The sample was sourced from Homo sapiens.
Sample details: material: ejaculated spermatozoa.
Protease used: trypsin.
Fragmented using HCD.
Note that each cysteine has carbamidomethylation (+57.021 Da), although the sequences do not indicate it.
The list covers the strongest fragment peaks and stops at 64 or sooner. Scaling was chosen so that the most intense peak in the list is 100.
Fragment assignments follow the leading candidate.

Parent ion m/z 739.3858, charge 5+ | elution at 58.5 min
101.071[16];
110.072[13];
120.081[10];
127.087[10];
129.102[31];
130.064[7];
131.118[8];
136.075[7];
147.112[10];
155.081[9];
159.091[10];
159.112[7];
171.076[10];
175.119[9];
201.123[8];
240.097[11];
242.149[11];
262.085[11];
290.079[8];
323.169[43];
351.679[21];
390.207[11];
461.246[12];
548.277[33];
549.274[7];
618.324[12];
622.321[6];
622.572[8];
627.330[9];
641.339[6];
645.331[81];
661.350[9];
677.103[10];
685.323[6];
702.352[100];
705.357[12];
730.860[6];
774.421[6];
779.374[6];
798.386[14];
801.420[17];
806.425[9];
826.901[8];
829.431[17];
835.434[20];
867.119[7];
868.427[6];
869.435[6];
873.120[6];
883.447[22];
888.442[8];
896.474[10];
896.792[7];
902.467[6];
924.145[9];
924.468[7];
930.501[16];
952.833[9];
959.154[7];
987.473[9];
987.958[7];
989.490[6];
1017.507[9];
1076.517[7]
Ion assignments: y(7) 702.352 | y(6) 645.331 | y(6)++ 323.169 | y(5) 548.277 | b(16)++ 883.447 | y(7)++ 351.679 | b(23)+++ 835.434 | y(8) 801.420 | immonium Q 101.071 | b(8) 930.501 | b(14)++ 798.386 | immonium H 110.072 | y(4) 461.246 | b(12)++ 705.357 | y(3) 390.207 | IQ internal 242.149 | GP-CO internal 127.087 | immonium F 120.081 | GP internal 155.081 | y(1) 175.119 | b(22)+++ 806.425 | y(9) 888.442 | SI internal 201.123 | b(15)++ 826.901 | y(11) 1076.517 | y(10) 989.490 | b(24)+++ 873.120 | y(7)-NH3 685.323
Leading candidate: KIQQGLFDVHNEAN(+0.98)GIKIGPQQSISTSVGPSASQR (90%) or KIQQGLFDVHN(+0.98)EANGIKIGPQQSISTSVGPSASQR (5%)
These differ only in where the modification sits.
Modified residues: deamidation on N14
Chemical formula: C158H258N48O54
From protein: Ras-related protein Rab-2B (RAB2B, Q8WUD1)
Protein's organism: Homo sapiens
Measured neutral mass: 3691.893 Da